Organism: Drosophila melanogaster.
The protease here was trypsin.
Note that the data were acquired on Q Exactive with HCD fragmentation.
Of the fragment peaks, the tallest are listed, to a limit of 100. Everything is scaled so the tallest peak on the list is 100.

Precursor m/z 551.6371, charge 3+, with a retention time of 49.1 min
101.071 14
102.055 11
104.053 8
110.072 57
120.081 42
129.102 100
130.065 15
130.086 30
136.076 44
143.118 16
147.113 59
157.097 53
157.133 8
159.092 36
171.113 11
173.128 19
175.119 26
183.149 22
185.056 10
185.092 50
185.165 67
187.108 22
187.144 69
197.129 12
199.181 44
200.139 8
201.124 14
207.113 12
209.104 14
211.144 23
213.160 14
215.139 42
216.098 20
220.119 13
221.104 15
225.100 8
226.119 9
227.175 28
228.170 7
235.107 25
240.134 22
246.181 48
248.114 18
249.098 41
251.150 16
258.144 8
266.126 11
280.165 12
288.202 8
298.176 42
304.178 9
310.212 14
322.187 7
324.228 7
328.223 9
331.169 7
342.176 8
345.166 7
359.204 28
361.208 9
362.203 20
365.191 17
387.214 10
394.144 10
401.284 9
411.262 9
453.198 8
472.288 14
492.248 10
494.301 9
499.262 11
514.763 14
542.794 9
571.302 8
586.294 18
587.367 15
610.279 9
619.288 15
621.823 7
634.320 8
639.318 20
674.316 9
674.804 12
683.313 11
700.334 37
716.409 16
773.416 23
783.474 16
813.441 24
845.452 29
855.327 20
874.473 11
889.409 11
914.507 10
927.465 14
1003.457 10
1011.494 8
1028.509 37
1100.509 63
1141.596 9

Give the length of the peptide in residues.
15 amino acid residues.

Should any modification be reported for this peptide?
The answer is no.

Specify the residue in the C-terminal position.
Lysine (K).

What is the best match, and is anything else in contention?
SPLLTITNINSHSQK
Posterior probability: 99%

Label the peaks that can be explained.
129.102 y1-18
147.113 y1
110.072 imm. H
157.097 a2
185.092 b2
298.176 b3
700.334 y6
1028.509 y9
130.086 y1-17
362.203 y3
586.294 y5
101.071 imm. Q
927.465 y8
310.212 internal-LLT-18
514.763 y9^2+
280.165 b3-18
683.313 y6-17
499.262 y4
328.223 internal-LLT
1141.596 y10
411.262 b4
494.301 b5-18
342.176 internal-NIN
1011.494 y9-17
571.302 y10^2+
258.144 y2-17
324.228 internal-PLL
621.823 y11^2+

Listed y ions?
y1, y3, y4, y5, y6, y8, y9, y10 and y11.

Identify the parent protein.
FI17817p1 (Tango5, Q9W2S1), residues 58 to 72 (other genes whose proteins hold it: 1).

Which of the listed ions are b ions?
b2, b3 and b4.